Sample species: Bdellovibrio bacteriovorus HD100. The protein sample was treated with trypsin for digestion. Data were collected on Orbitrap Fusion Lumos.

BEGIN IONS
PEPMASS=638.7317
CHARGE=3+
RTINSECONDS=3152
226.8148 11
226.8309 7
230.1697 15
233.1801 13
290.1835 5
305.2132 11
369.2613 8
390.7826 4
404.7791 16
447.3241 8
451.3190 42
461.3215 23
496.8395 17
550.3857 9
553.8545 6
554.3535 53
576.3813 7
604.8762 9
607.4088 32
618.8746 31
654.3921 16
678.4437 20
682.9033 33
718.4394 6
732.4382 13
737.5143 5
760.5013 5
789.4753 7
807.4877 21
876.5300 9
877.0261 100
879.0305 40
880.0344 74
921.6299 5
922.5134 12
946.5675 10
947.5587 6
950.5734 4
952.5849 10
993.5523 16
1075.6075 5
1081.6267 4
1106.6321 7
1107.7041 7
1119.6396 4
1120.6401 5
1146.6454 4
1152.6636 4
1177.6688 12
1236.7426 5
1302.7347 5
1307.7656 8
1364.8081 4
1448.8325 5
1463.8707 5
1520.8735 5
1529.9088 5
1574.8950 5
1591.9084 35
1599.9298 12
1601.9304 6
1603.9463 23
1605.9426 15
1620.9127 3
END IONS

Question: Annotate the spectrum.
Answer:
b5++: 554.3535
y1+: 451.3190
b8++: 682.9033
y3+: 607.4088
b6++: 618.8746
b3++: 461.3215
y5+: 807.4877
y4+: 678.4437
b4++: 496.8395
b2++: 404.7791
y7+: 993.5523
b7++: 654.3921
b9++: 732.4382
y6+: 922.5134
y9+: 1177.6688
tag ion: 305.2132
y2+: 550.3857
b1++: 369.2613
y8+: 1106.6321
b5+: 1107.7041
y5-H2O+: 789.4753
b1+: 737.5143
b3+: 921.6299
b9+: 1463.8707
b6+: 1236.7426
b8+: 1364.8081

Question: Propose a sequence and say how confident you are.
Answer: [TMTpro]-K[TMTpro]ALADEAGVK[TMTpro] (confident, 99%)

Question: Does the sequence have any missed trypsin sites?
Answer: 1, after K1.

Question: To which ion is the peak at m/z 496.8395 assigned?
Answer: mz=496.8395; ion=b4++; description=the first 4 residues (KALA), charge 2+

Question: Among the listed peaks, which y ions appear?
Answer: y1, y2, y3, y4, y5, y6, y7, y8 and y9.

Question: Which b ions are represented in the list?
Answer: b1, b2, b3, b4, b5, b6, b7, b8 and b9.